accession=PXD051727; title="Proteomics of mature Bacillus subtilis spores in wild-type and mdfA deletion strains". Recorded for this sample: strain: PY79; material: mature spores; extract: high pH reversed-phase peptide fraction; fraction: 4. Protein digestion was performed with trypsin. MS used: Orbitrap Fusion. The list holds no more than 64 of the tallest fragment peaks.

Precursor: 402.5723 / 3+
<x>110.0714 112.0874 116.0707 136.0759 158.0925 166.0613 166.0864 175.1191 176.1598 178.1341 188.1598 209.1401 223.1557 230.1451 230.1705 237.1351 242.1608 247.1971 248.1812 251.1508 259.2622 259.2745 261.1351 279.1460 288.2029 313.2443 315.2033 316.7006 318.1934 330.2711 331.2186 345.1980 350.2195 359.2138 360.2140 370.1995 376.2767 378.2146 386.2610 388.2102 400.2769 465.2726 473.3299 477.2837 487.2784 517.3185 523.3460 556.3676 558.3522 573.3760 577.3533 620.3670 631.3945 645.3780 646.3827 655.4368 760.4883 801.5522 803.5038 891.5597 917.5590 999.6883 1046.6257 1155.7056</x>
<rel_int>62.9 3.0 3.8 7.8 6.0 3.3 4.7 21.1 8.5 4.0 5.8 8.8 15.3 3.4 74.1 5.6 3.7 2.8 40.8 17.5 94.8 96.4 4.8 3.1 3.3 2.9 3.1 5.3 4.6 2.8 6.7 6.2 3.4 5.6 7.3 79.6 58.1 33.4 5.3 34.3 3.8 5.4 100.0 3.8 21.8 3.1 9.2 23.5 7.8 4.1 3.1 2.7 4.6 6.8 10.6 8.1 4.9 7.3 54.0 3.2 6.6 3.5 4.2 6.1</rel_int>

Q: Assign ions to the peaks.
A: 110.0714 = imm H | 223.1557 = a2 | 230.1705 = tag ion | 251.1508 = b2 | 350.2195 = internal IHV | 370.1995 = b3-H2O | 376.2767 = y1 | 388.2102 = b3 | 473.3299 = y2 | 487.2784 = b4 | 556.3676 = y3-CH4SO | 620.3670 = y3 | 655.4368 = y4-CH4SO | 891.5597 = y6-CH4SO

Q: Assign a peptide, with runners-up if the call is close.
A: HIHVVM[Oxidation]PK[TMT6plex]
Confidence: high, 99%

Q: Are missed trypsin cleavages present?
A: The peptide contains none.

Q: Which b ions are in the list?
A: b2, b3 and b4.

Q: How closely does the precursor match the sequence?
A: The theoretical value, m/z 402.5724, yields a relative error of -0.2 ppm.